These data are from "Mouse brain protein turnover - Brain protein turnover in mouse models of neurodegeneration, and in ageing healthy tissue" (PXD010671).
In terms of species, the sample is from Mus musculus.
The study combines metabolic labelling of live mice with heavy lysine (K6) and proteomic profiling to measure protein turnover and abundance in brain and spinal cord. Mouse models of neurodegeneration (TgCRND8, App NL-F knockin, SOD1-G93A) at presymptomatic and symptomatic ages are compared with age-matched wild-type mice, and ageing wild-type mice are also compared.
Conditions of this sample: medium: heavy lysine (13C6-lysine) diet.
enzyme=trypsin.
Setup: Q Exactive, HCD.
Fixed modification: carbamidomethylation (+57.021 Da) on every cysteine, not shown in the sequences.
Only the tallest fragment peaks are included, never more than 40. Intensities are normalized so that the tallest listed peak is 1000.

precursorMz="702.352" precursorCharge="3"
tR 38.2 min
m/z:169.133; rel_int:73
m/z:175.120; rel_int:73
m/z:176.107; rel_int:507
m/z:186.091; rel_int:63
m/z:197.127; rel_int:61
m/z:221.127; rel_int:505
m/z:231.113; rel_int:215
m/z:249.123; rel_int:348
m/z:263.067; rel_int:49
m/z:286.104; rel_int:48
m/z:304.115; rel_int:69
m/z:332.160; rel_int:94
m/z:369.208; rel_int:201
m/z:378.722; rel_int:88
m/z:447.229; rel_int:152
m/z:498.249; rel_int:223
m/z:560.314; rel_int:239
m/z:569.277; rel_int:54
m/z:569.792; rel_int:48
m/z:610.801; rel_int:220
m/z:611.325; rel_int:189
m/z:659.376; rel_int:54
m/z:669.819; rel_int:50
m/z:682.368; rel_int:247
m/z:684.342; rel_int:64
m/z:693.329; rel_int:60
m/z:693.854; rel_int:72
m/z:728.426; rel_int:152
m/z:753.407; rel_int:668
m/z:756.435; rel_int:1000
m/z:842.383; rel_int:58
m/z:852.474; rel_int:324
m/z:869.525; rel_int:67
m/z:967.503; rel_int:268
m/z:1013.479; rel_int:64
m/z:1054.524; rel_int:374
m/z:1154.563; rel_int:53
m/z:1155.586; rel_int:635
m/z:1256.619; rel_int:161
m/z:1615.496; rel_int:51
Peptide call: VTQATSNASNDM(+15.99)LPVITGNR
Confidence in the match: highly likely
Also possible: nothing close
Formula: C85H145N27O33S
Theoretical neutral mass: 2104.0219 Da
Intensity explained: 22%
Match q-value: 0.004
Order taken from the database: V1-M12, T17-N19
Peak annotations: 175.120 = y1, 447.229 = y4, 560.314 = y5, 659.376 = y6, 756.435 = y7, 378.722 = y7++, 869.525 = y8, 684.342 = b7-H2O